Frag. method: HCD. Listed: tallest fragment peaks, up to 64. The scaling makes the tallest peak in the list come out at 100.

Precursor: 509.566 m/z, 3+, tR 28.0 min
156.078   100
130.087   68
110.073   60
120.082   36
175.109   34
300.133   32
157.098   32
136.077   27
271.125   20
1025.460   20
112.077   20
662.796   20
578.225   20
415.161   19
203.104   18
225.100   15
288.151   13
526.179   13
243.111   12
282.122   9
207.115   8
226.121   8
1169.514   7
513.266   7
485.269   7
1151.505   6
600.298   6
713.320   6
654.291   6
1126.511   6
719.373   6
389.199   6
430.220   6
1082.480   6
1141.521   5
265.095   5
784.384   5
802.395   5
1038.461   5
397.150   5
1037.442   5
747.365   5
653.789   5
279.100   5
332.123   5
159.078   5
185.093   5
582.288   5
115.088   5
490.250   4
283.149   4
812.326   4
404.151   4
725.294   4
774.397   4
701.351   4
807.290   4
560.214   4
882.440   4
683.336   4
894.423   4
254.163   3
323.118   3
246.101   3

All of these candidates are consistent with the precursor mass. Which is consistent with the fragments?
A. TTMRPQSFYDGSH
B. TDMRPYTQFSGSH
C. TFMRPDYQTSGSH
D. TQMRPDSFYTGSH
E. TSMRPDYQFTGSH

Choice A (TTMRPQSFYDGSH). The b and y ion matches total 13 for A, 4 for B, 4 for C, 5 for D and 5 for E.

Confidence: 99%
Peak identities: 156.078 is y1; 110.073 is immonium H; 120.082 is immonium F; 175.109 is a2; 300.133 is y3; 136.077 is immonium Y; 662.796 is y11++; 578.225 is y5; 415.161 is y4; 203.104 is b2; 225.100 is y2-H2O; 288.151 is int. MR; 243.111 is y2; 282.122 is y3-H2O; 226.121 is int. PQ; 513.266 is int. MRPQ; 713.320 is y12++; 654.291 is y11-H2O++ iso1; 389.199 is int. TMR; 784.384 is b7-H2O; 802.395 is b7; 397.150 is y4-H2O; 1037.442 is y9; 653.789 is y11-H2O++; 279.100 is int. YD; 185.093 is b2-H2O; 490.250 is b4; 812.326 is y7; 725.294 is y6; 774.397 is a7; 560.214 is y5-H2O; 254.163 is int. RP